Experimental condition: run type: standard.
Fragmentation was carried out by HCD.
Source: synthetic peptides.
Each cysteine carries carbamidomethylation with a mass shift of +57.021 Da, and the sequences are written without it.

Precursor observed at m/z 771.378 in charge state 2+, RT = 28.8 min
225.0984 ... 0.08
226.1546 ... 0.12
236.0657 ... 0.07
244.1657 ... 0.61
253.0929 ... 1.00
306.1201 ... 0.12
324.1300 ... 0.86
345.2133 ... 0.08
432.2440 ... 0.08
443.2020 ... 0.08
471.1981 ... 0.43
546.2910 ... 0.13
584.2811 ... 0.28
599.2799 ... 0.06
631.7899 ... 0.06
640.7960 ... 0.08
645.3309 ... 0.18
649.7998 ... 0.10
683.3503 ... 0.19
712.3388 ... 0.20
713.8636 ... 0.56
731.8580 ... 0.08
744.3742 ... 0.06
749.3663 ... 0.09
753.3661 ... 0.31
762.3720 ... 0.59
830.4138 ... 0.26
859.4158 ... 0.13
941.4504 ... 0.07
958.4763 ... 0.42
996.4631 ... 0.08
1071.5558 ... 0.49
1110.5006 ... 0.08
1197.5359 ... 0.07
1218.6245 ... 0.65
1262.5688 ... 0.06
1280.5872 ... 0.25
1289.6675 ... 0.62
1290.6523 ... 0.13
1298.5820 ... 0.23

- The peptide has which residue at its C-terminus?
  Lysine (K).

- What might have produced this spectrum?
  DHAFLQFHNSTPK, probability 99%

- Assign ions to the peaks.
  225.0984 a2; 226.1546 y2-H2O; 244.1657 y2; 253.0929 b2; 306.1201 b3-H2O; 324.1300 b3; 345.2133 y3; 432.2440 y4; 443.2020 a4; 471.1981 b4; 546.2910 y5; 584.2811 b5; 599.2799 b10++; 640.7960 b11-H2O++; 645.3309 y11++; 649.7998 b11++; 683.3503 y6; 712.3388 b6; 713.8636 y12++; 762.3720 precursor-H2O++; 830.4138 y7; 859.4158 b7; 941.4504 y8-NH3; 958.4763 y8; 996.4631 b8; 1071.5558 y9; 1110.5006 b9; 1197.5359 b10; 1218.6245 y10; 1280.5872 b11-H2O; 1289.6675 y11; 1298.5820 b11

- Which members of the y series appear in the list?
  y2, y3, y4, y5, y6, y7, y8, y9, y10, y11 and y12.